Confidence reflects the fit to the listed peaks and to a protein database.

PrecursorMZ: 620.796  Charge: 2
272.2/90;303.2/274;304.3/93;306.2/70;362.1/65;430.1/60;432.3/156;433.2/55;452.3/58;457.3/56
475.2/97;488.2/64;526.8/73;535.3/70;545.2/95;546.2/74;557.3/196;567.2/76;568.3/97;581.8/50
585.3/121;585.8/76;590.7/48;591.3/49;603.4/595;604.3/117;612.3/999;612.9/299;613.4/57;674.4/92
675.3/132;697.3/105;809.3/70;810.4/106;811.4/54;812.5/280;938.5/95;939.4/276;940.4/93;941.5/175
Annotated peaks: 303.2 = y2 +QR; 432.3 = y3 +E; 674.4 = y5 +EI; 940.4 = y7 +EH; 585.3 = y9(2+) +TQ; 430.1 = b4; 567.2 = b5 +H; 809.3 = b7 +EI; 938.5 = b8 +E; 433.2 = y3 isotope
Assignment: ATQEHEIEQR
Certainty: 99%
PTMs: none; Molecular formula: C50H81N17O20; Monoisotopic mass: 1239.5844 Da; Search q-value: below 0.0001; Source protein: FAD-binding domain-containing protein (AB1Y20_002282, A0AB34J9Z0); Taxon: Prymnesium parvum; Measured neutral mass: 1239.577 Da; Order not fixed by the main ion series: T2-Q3, E6-I7, Q9-R10

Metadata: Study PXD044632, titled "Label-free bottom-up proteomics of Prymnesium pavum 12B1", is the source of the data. Species: Prymnesium parvum. Sample details: strain: 12B1; material: lyophilized cell pellet; extract: tryptic peptides (urea/SDS lysate). Protein digestion was performed with trypsin. Instrument and fragmentation method: Orbitrap Fusion, CID. The fragment scans are low resolution (about ±0.5 m/z).